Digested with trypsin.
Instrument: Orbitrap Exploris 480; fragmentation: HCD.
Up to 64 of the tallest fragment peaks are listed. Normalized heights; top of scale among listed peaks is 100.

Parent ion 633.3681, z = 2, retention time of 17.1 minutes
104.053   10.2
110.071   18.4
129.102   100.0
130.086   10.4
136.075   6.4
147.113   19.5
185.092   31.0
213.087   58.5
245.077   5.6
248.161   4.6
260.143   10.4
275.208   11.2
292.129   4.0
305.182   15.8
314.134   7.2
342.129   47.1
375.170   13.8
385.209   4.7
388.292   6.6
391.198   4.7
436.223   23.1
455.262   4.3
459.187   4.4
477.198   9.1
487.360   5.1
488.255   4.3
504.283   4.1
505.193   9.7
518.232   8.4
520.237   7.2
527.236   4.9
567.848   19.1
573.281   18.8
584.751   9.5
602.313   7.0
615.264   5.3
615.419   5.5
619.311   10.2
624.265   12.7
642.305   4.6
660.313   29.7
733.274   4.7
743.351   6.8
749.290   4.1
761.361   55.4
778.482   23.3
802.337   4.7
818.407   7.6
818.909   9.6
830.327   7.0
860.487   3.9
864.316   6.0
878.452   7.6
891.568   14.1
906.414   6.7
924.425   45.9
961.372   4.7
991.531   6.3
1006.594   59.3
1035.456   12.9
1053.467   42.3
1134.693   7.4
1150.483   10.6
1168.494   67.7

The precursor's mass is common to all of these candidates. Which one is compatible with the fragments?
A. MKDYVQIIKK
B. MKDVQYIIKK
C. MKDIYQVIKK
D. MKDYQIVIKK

The peptide is MKDIYQVIKK (C).

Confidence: 0.99
Peak identities:
ion	m/z
y1-18	129.102
y8	1006.594
b6-18	761.361
y6	778.482
y1	147.113
y9^2+	567.848
y7	891.568
b3	375.170
y2	275.208
y1-17	130.086
b2	260.143
immonium M	104.053
b7	878.452
y9	1134.693
internal DIYQ	520.237
y3	388.292
immonium Y	136.075
b8	991.531
y5	615.419
y4	487.360
internal YQV	391.198
b4	488.255
internal IYQV	504.283